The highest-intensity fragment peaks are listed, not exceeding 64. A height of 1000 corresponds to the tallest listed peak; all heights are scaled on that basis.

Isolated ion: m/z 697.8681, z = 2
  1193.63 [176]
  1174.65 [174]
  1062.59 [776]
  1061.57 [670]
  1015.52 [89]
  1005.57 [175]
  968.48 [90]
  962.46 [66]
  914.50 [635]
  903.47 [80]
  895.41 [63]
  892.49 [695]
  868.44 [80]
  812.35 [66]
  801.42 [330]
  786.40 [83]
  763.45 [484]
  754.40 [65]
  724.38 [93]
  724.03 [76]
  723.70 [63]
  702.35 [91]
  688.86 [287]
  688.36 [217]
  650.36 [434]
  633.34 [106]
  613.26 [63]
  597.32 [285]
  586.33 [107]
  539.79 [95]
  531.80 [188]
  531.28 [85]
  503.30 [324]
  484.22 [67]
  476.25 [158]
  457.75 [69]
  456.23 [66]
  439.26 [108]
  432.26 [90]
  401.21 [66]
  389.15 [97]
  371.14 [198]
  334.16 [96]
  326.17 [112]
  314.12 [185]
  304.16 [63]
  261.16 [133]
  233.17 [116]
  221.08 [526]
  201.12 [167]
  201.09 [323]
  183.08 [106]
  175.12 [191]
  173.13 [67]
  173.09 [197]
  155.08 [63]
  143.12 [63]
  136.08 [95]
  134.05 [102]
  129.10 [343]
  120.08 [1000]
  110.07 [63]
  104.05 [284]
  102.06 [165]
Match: KFAEPEVLFLSD
Confidence in the match: 0.99
Precursor mass error: +6.2 ppm | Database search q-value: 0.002 | From protein: Small ribosomal subunit protein uS2 (rps2, Q6LZG2) | Location: 109-120 | Organism: Methanococcus maripaludis | Precursor neutral mass: 1393.722 Da | Cleavage: one end was not made by the enzyme | Residues the ladder does not order: K1-E4, P5-E6
Matched peaks:
immonium E: 102.06
immonium F: 120.08
y1: 134.05
y2: 221.08
internal PEV: 326.17
y3: 334.16
b7++: 401.21
internal PEVL: 439.26
b8++: 457.75
b4: 476.25
b9++: 531.28
internal PEVLF: 586.33
prec-H2O++: 688.86
b6: 702.35
b7: 801.42
b8: 914.50
b9: 1061.57
b10: 1174.65

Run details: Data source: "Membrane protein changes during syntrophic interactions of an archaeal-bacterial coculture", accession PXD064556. The study's record names Nitratidesulfovibrio vulgaris str. Hildenborough and Methanococcus maripaludis S2. Conditions of this sample: treatment: monoculture; material: whole cells; medium: CCMA medium, anaerobic, 37 °C; time: stationary phase. Digested with trypsin. Data were collected with HCD fragmentation on Orbitrap Exploris 480.